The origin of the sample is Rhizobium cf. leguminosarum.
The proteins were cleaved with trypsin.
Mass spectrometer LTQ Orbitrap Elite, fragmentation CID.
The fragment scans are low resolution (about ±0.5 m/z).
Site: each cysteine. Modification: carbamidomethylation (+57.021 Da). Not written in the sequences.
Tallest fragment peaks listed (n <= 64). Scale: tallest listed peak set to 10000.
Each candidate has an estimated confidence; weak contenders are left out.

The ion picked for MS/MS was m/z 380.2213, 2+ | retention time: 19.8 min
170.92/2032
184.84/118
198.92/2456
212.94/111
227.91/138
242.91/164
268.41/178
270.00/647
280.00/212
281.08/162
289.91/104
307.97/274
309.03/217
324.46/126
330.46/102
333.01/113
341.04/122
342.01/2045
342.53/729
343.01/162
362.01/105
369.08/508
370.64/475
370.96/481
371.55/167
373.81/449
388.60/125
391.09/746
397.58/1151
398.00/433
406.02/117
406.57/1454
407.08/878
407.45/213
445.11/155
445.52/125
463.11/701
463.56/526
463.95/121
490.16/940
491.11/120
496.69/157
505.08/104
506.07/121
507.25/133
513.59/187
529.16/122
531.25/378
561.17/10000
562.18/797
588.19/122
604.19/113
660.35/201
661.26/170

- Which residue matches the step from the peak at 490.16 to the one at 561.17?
  They sit 71.01 apart, and that matches alanine (A) (residue mass 71.04).

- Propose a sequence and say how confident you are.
  VVAVTDR, 0.90

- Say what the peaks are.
  170.92: a_2 | 198.92: b_2 | 270.00: b_3 | 369.08: b_4 | 391.09: y_3 | 490.16: y_4 | 491.11: y_4 13C | 561.17: y_5 | 562.18: y_5 13C | 660.35: y_6

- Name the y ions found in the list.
  y3, y4, y5 and y6.

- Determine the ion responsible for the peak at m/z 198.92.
  The m/z 198.92 peak is b_2, meaning the first 2 residues (VV), charge 1+.

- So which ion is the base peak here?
  You are looking at y_5 at m/z 561.17, which corresponds to the last 5 residues (AVTDR), charge 1+.